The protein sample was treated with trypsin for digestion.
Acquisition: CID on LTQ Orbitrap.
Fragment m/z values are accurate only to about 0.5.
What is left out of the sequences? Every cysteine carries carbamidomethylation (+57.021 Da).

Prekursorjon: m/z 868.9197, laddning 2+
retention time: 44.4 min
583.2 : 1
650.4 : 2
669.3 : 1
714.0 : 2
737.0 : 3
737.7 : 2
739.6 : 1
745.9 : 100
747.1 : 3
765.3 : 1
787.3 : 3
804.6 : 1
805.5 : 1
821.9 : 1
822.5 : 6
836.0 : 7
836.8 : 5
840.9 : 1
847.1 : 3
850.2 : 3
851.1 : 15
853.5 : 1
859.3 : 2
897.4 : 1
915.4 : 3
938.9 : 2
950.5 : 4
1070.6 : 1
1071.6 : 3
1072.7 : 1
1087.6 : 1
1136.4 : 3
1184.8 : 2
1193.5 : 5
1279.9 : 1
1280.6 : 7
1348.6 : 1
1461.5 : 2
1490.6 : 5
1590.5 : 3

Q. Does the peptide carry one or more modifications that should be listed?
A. Yes, modified as follows: oxidation on M12.

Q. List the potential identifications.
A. FVPISGWQGDNM[Oxidation]IEK
P(correct): 0.99

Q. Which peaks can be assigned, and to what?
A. 745.9 y13(2+), 1280.6 y11, 822.5 y7, 1193.5 y10, 1490.6 y13, 950.5 y8, 1136.4 y9, 1590.5 b14, 915.4 b8, 737.0 y13-H2O(2+), 787.3 b7, 650.4 y5, 765.3 y6

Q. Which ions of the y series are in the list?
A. y5, y6, y7, y8, y9, y10, y11 and y13.

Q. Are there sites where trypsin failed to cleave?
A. None present.

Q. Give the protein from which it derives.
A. Elongation factor 1-alpha 1 (TEF1, P86934), residues 190 to 204; it is shared, with other genes numbering 1.

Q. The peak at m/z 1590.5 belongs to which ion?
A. m/z 1590.5 is assigned as b14, that is, the first 14 residues (FVPISGWQGDNMIE), charge 1+.